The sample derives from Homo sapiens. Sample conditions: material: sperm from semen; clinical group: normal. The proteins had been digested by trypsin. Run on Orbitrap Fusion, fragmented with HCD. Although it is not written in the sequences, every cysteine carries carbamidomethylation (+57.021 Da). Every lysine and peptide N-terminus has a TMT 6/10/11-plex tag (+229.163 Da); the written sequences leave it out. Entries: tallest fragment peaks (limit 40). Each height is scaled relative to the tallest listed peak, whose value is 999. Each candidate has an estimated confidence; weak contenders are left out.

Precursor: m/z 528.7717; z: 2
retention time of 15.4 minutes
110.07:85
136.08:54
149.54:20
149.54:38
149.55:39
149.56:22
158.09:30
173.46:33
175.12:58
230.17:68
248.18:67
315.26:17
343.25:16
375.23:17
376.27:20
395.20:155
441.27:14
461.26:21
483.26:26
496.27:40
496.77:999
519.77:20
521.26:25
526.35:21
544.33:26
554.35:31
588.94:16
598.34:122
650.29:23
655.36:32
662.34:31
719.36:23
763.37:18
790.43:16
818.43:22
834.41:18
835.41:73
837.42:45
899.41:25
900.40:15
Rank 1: LGM[+15.9949]DGYR (confidence 99%)
Mods: oxidation on M3
Molecular formula: C42[13C]4H74N11[15N]O14S
Calculated mass: 1055.5273 Da
Mass error: +1.5 ppm
Share of listed intensity explained: 68%
Protein: Lysozyme C (LYZ, P61626)
Protein positions: 33-39
Species: Homo sapiens
Neutral mass: 1055.529 Da
Order not shown by the fragments: G2-D4
Peak labels: 496.77 = precursor-64(2+) | 395.20 = y3 | 598.34 = b4-64 | 230.17 = intact tag | 175.12 = y1 | 136.08 = imm Y | 655.36 = b5-64 | 662.34 = b4 | 158.09 = y1-17 | 719.36 = b5 | 650.29 = y6-64 | 818.43 = b6-64 | 519.77 = precursor-18(2+) | 315.26 = a1 | 343.25 = b1